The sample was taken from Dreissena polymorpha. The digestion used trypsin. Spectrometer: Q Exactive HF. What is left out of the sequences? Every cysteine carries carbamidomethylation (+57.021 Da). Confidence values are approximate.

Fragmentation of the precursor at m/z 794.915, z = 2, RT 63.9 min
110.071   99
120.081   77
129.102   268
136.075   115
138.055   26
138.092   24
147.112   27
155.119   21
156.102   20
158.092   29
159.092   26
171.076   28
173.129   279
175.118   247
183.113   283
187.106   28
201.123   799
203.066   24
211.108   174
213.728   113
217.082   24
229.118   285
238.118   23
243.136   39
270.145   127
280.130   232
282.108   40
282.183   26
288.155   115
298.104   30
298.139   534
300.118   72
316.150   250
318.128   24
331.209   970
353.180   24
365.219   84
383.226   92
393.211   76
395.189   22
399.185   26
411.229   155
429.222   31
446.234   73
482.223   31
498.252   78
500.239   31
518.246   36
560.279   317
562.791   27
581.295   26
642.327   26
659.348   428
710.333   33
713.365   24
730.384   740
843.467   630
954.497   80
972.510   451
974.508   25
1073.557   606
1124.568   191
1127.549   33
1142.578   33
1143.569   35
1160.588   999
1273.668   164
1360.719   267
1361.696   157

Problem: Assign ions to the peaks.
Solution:
175.118	y1 +R
331.209	y3 +GV
446.234	y4 +D
560.279	y5 +N
659.348	y6 +V
730.384	y7 +A
843.467	y8 +L
972.510	y9 +E
1073.557	y10 +T
1160.588	y11 +S
1273.668	y12 +L
229.118	b2 +EV
316.150	b3 +S
158.092	y1-NH3
642.327	y6-NH3
954.497	y9-H2O
1142.578	y11-H2O
211.108	b2-H2O
298.139	b3-H2O
498.252	b5-H2O
201.123	a2
288.155	a3
187.106	VS internal
243.136	EL internal
300.118	STE-H2O internal
318.128	STE internal

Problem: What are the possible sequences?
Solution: EVSLSTELAVNDGVR [99%]

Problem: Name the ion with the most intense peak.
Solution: That peak, m/z 1160.588, is y11: the last 11 residues (STELAVNDGVR), charge 1+.